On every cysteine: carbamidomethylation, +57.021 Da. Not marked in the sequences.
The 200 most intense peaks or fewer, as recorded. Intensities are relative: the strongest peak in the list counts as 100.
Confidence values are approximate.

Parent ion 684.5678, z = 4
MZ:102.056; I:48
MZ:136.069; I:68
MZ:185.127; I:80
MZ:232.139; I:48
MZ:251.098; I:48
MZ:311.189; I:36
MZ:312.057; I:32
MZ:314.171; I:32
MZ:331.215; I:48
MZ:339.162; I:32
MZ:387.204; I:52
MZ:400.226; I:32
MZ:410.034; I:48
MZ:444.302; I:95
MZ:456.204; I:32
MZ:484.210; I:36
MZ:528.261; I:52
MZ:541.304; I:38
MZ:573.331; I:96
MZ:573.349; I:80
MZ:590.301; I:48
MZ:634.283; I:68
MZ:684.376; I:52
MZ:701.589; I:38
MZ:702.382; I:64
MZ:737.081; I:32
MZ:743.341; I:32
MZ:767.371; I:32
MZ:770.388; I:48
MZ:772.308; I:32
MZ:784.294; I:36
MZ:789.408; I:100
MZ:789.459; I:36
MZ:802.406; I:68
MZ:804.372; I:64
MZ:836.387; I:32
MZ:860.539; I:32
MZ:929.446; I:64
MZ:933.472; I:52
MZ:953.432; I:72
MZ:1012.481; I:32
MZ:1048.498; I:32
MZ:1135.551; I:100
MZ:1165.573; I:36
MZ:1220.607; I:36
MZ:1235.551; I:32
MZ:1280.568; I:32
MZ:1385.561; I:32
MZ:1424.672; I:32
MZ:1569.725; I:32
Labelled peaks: 102.056 (immonium E), 185.127 (b2), 232.139 (y2), 314.171 (b3), 331.215 (y3), 444.302 (y4), 541.304 (b6), 573.331 (y5), 702.382 (y6), 789.408 (y7), 802.406 (b8), 836.387 (y16^2+), 933.472 (y9), 1048.498 (y10), 1135.551 (y11), 1165.573 (b11), 1280.568 (y12-H2O)
Likeliest peptide: ALEGGINFFDTANSYSDGSSEEIVGR 99%
Modifications: none
Elemental formula: C117H175N31O45
Mass error: +2.3 ppm
Share of listed intensity explained: 41%
Cleavages seen: 15 of 25
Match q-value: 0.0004
Measured neutral mass: 2734.242 Da
Stretches of unproven order: A1-L2, G4-I6, N7-F8, F9-D10, A12-Y15, G18-S19, G25-R26

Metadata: Taxon: Escherichia coli. Protein cleavage by trypsin. Acquired on TripleTOF 5600.